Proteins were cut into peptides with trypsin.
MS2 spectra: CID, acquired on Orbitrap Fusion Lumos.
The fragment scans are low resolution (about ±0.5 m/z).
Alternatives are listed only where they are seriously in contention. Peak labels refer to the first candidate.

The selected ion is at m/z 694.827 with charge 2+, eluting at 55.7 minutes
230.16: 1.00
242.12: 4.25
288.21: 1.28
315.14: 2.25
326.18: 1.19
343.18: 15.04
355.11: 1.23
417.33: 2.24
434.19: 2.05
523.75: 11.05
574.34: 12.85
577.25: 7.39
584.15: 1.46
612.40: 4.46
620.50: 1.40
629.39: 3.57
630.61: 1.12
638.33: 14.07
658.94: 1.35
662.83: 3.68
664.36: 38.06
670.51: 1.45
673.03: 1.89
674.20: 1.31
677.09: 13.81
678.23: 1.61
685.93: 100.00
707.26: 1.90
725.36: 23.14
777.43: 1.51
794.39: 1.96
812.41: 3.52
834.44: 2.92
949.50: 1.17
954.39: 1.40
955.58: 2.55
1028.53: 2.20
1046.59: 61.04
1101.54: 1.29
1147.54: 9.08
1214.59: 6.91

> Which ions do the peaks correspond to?
288.21 [y2]; 417.33 [y3]; 577.25 [y4]; 664.36 [y5]; 834.44 [y7]; 1046.59 [y9]; 523.75 [y9^2]; 1147.54 [y10]; 574.34 [y10^2]; 638.33 [y11^2]; 242.12 [b2]; 343.18 [b3]; 612.40 [b6]; 725.36 [b7]; 812.41 [b8]; 1214.59 [b11]; 1028.53 [y9-H2O]; 629.39 [y11-H2O^2]; 326.18 [b3-NH3]; 794.39 [b8-H2O]; 954.39 [b9-H2O]; 315.14 [a3]; 685.93 [parent-H2O^2]

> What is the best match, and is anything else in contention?
[+42.0106]-AQTPDGISC[+57.0215]ELR [confident]

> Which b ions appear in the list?
b2, b3, b6, b7, b8 and b11.

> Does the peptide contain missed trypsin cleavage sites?
No, none.

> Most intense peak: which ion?
The signal at m/z 685.93 is annotated parent-H2O^2: the whole peptide after loss of water.

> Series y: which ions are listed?
y2, y3, y4, y5, y7, y9, y10 and y11.